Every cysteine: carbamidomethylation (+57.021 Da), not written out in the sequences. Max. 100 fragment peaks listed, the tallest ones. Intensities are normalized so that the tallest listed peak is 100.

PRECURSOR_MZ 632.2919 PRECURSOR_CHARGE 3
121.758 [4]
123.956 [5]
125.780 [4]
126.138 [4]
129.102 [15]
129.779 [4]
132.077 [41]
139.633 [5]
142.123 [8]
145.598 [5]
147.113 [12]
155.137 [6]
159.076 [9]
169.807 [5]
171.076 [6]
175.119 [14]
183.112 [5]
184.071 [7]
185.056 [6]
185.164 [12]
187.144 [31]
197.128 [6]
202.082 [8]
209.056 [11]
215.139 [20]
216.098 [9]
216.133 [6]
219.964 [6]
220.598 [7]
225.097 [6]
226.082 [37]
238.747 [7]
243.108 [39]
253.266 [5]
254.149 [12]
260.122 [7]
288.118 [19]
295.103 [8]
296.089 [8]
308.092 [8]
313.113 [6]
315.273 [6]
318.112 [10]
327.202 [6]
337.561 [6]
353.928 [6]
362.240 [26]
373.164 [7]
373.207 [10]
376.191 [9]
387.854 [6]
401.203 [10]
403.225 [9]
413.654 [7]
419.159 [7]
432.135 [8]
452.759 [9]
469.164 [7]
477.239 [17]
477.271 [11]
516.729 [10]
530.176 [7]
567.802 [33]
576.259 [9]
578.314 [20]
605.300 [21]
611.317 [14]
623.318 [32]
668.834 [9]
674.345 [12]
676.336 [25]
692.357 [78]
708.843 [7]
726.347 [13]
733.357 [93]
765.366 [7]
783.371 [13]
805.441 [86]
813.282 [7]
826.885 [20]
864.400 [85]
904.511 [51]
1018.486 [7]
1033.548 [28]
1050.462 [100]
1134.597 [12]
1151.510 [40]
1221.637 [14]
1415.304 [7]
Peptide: NQSNDDSTEVLNTDSKK
Reliability: 0.99
PTMs: none | Calculated mass: 1893.8552 Da | Matched intensity: 40% | Bonds covered: 14 of 16 | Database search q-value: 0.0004 | Residues whose order the peaks leave open: N1-Q2, S15-K16
What each peak is:
m/z 129.102: y1-H2O
m/z 147.113: y1
m/z 225.097: b2-H2O
m/z 226.082: b2-NH3
m/z 243.108: b2
m/z 313.113: b3-NH3
m/z 327.202: internal VLN
m/z 362.240: y3
m/z 403.225: y7(2+)
m/z 432.135: internal SNDD
m/z 452.759: y8(2+)
m/z 477.271: y4
m/z 567.802: y10(2+)
m/z 578.314: y5
m/z 611.317: y11(2+)
m/z 668.834: y12(2+)
m/z 674.345: y6-H2O
m/z 692.357: y6
m/z 726.347: y13(2+)
m/z 783.371: y14(2+)
m/z 805.441: y7
m/z 826.885: y15(2+)
m/z 904.511: y8
m/z 1033.548: y9
m/z 1134.597: y10
m/z 1221.637: y11

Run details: Digestion protease: trypsin. Run on Orbitrap Fusion.